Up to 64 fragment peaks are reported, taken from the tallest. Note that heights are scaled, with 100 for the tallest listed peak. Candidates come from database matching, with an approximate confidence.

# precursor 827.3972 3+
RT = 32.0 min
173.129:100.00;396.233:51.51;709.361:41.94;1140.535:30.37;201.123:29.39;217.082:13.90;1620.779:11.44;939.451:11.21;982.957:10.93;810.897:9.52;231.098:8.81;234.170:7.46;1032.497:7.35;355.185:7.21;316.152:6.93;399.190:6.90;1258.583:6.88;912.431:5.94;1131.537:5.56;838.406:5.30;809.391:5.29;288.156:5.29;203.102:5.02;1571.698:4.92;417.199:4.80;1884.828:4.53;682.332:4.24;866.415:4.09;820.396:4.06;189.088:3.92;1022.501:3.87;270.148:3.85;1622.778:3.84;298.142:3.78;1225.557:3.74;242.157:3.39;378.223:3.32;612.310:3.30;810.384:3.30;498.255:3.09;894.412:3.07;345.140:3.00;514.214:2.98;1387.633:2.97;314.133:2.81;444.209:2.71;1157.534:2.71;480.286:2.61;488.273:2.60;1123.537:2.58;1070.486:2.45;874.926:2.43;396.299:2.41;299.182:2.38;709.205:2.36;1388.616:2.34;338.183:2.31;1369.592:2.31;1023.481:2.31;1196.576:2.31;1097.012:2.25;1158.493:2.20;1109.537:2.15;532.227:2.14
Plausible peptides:
1. TVSEVSEQPK[Label:13C(6)15N(2)]ETSMTEPSEPGSK[Label:13C(6)15N(2)], probability 0.99
Mods: a heavy SILAC label on K10 and a heavy SILAC label on K23
Theoretical neutral mass: 2479.1607 Da
Precursor error: +3.7 ppm
Intensity explained: 87%
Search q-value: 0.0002
From protein: G patch domain-containing protein 8 (GPATCH8, Q9UKJ3)
Position in protein: 457-479
Species: Homo sapiens
Residues the ladder does not order: T1-V2, S6-E7, P9-K10, S18-E19, S22-K23
Peak identities: a2+ = 173.129; y4+ = 396.233; y7+ = 709.361; y21++ = 1140.535; b2+ = 201.123; int. SE = 217.082; y15+ = 1620.779; y9+ = 939.451; y18++ = 982.957; y15++ = 810.897; int. ET = 231.098; int. PK[Label:13C(6)15N(2)] = 234.170; y19++ = 1032.497; y7++ = 355.185; int. VSE = 316.152; b4-H2O+ = 399.190; y12+ = 1258.583; y21-H2O++ = 1131.537; y8+ = 838.406; b3+ = 288.156; int. ET-CO = 203.102; b4+ = 417.199; int. PK[Label:13C(6)15N(2)]ETSM = 682.332; y16-NH3++ = 866.415; y8-H2O+ = 820.396; int. TS = 189.088; b3-H2O+ = 270.148; y6-NH3++ = 298.142; y2+ = 242.157; y4-H2O+ = 378.223; y6+ = 612.310; b5-H2O+ = 498.255; int. SEQ = 345.140; y13+ = 1387.633; int. EPS = 314.133; int. VSEQ = 444.209; y11+ = 1157.534; y10+ = 1070.486; y16++ = 874.926; y3+ = 299.182; y13-H2O+ = 1369.592; y19-H2O++ = 1023.481; y20++ = 1097.012

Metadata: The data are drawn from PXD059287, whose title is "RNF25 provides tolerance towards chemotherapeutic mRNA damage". This sample is of Homo sapiens origin. Experimental condition: strain: HAP1; material: cells; dose: 5 µM; time: 4 hours; extract: diGly (ubiquitin remnant) peptide enrichment. The enzyme used for digestion was trypsin. Spectra from Q Exactive Plus, fragmentation method HCD.